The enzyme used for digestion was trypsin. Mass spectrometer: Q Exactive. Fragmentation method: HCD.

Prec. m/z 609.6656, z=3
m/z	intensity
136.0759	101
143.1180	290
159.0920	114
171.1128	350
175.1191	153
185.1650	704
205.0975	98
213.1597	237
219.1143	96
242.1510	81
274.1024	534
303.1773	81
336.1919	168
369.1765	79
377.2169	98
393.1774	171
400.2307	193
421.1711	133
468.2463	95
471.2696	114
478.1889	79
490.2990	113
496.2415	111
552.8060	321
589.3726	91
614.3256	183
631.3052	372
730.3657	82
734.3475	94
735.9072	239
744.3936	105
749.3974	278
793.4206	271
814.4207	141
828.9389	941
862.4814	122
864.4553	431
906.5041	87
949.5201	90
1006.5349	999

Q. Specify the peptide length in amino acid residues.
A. The peptide has 17 residues.

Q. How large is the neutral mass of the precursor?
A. Multiplying (m/z − 1.00728) by 3 gives a neutral mass of 1825.975 Da.

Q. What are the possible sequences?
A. VAADYERPLEVIAPGAR (99%)

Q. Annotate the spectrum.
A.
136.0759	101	immonium Y
143.1180	290	a(2)
159.0920	114	?
171.1128	350	b(2)
175.1191	153	y(1)
185.1650	704	?
205.0975	98	?
213.1597	237	?
219.1143	96	?
242.1510	81	b(3)
274.1024	534	?
303.1773	81	y(3)
336.1919	168	?
369.1765	79	?
377.2169	98	?
393.1774	171	?
400.2307	193	y(4)
421.1711	133	internal AADY
468.2463	95	?
471.2696	114	y(5)
478.1889	79	?
490.2990	113	?
496.2415	111	?
552.8060	321	?
589.3726	91	?
614.3256	183	?
631.3052	372	?
730.3657	82	?
734.3475	94	?
735.9072	239	y(13)(2+)
744.3936	105	?
749.3974	278	?
793.4206	271	y(14)(2+)
814.4207	141	?
828.9389	941	y(15)(2+)
862.4814	122	?
864.4553	431	y(16)(2+)
906.5041	87	?
949.5201	90	?
1006.5349	999	?

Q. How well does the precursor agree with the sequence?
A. The calculated m/z is 609.6635, so the error is +3.5 ppm.

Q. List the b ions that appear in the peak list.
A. b2 and b3.

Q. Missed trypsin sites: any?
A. Zero missed sites.

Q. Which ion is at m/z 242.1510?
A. What appears at m/z 242.1510 is b(3), namely the first 3 residues (VAA), charge 1+.